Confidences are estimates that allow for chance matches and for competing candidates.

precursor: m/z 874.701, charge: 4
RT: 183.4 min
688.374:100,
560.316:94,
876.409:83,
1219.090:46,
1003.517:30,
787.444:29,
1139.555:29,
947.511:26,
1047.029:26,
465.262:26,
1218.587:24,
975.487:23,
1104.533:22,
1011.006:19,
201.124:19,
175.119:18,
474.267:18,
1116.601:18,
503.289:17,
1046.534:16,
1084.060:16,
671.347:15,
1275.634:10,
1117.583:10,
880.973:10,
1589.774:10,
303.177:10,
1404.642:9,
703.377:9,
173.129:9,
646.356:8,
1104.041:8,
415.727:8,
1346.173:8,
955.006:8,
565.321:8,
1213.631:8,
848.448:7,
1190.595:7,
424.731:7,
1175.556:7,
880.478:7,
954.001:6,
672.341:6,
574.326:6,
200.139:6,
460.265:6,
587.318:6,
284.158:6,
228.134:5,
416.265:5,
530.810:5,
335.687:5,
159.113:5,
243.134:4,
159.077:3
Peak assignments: [(688.37, "y6+"), (560.32, "y5+"), (1003.52, "y9+"), (787.44, "y7+"), (1139.56, "y21++"), (1047.03, "y19++ isotope"), (1011.01, "y18++"), (201.12, "int(TV)"), (175.12, "y1+"), (1116.60, "y10+"), (503.29, "y4+"), (1046.53, "y19++"), (671.35, "y6-NH3+"), (303.18, "y2+"), (173.13, "int(TV-CO)"), (1346.17, "b26-H2O++"), (565.32, "b11-H2O++"), (1190.60, "b23++"), (574.33, "b11++"), (200.14, "int(VQ-CO)"), (228.13, "int(VQ)"), (416.27, "y3+"), (335.69, "y6-H2O++"), (243.13, "int(LE)"), (159.08, "int(SA)")]
Call: M[Oxidation]KSVITTVISAADAAGRFPSTSD[Carbamidomethyl]LESVQGSIQR
Conf.: long shot
Neutral mass: 3494.775 Da

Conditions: Recorded for this sample: organism: Trichodesmium; material: colonies of mixed morphology; setting: open ocean surface, subtropical Atlantic; extract: SDS protein extract, tryptic digest. Proteins were digested with trypsin. Source instrument: Q Exactive HF.